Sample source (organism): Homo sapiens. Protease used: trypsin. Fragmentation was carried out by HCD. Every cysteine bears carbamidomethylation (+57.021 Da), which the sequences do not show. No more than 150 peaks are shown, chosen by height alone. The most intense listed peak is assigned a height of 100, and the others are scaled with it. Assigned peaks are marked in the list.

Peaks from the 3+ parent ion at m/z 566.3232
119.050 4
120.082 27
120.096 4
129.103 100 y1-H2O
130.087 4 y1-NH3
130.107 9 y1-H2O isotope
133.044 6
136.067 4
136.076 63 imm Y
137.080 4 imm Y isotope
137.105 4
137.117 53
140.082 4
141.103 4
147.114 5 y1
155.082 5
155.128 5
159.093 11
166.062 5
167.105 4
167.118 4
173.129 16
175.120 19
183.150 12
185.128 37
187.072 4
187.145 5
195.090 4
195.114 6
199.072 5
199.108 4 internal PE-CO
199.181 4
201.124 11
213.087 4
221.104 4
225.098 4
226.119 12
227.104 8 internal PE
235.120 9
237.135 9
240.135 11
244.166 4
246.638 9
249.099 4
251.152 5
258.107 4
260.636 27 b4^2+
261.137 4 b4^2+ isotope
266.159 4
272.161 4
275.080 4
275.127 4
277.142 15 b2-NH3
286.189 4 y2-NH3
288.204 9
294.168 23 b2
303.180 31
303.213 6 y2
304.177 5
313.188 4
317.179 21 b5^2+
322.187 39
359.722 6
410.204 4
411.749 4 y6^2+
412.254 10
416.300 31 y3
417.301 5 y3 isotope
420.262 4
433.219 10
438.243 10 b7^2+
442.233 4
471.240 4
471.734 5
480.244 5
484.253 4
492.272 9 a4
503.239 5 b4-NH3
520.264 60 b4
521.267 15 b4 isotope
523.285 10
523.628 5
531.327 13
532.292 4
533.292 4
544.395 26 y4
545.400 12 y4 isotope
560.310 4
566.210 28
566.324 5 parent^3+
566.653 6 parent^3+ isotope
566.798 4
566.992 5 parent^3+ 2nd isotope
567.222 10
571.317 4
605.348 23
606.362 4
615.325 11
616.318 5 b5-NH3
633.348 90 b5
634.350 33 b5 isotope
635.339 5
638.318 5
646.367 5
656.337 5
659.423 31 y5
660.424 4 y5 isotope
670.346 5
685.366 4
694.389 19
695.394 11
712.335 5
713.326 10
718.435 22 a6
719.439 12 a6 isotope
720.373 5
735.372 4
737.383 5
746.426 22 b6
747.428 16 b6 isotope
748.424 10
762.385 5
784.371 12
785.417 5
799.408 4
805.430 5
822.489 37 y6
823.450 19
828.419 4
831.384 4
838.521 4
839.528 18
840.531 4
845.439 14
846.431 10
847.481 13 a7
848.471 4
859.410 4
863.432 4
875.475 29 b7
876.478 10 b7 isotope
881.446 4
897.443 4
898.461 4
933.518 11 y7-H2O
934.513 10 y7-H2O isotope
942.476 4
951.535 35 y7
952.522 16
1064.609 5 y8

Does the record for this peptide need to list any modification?
No.

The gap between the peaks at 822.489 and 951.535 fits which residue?
The spacing comes out at 129.046. That corresponds to glutamate (E), residue mass 129.043.

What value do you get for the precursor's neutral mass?
From (m/z − 1.00728) × 3 we get 1695.948 Da.

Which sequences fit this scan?
HRPELIEYDKLRK [very strong]